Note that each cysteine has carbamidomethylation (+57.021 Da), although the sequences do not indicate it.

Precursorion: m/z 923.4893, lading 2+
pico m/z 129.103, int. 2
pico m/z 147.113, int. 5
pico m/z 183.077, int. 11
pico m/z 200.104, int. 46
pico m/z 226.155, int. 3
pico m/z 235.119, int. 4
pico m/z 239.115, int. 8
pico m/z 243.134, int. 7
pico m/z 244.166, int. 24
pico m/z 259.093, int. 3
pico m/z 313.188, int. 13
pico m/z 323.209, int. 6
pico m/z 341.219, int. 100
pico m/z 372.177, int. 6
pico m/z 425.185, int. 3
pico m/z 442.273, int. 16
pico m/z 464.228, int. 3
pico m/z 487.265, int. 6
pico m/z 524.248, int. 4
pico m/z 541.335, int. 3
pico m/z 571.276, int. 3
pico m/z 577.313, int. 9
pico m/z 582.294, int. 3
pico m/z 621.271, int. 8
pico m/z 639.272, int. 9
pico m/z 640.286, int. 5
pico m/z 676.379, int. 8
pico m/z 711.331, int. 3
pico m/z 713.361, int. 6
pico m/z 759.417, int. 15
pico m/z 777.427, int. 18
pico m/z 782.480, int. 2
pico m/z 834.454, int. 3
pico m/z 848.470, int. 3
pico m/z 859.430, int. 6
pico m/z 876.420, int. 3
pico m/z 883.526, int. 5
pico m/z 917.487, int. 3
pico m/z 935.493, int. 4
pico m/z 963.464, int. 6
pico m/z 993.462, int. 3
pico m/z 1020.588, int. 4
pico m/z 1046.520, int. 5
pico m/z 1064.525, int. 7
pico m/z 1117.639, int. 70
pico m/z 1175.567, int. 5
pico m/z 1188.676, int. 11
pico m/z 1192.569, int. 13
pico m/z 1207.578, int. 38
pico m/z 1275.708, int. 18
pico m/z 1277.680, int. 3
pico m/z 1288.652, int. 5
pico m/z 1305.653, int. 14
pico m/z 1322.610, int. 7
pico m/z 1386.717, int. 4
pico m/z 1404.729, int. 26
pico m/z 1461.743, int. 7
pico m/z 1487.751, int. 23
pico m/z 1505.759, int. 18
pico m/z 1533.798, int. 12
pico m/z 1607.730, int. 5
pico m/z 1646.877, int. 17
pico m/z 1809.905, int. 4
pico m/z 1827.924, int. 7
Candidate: AQLEESAPHTQIVTPPK
How sure: high
Molecular formula: C81H132N22O27 | Calculated mass: 1844.9632 Da | Mass error: +0.4 ppm | Intensity explained: 71% | Backbone bonds with an ion: 14 of 16 | Taxon: Streptomyces rimosus
Explained peaks: 129.10 = y1-18, 147.11 = y1, 183.08 = b2-17, 200.10 = b2, 226.16 = y2-18, 235.12 = int(PH), 239.12 = int(HT), 243.13 = int(LE), 244.17 = y2, 259.09 = int(EE), 313.19 = b3, 323.21 = y3-18, 341.22 = y3, 372.18 = int(LEE), 464.23 = int(PHTQ), 524.25 = b10-17(2+), 541.34 = y5, 571.28 = b5, 577.31 = int(PHTQI), 676.38 = int(PHTQIV), 711.33 = b7-18, 782.48 = y7, 883.53 = y8, 963.46 = b9, 1020.59 = y9, 1117.64 = y10, 1188.68 = y11, 1192.57 = b11, 1275.71 = y12, 1305.65 = b12, 1386.72 = b13-18, 1404.73 = b13, 1487.75 = b14-18, 1505.76 = b14, 1533.80 = y14, 1646.88 = y15

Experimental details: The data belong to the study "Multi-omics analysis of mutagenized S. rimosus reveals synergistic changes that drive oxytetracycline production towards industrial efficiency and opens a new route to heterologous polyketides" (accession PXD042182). Species: Streptomyces rimosus subsp. rimosus. Conditions of this sample: material: cells. The protease used was trypsin. Instrument used: Q Exactive HF. Note that fragments of known charge are reported as if singly charged.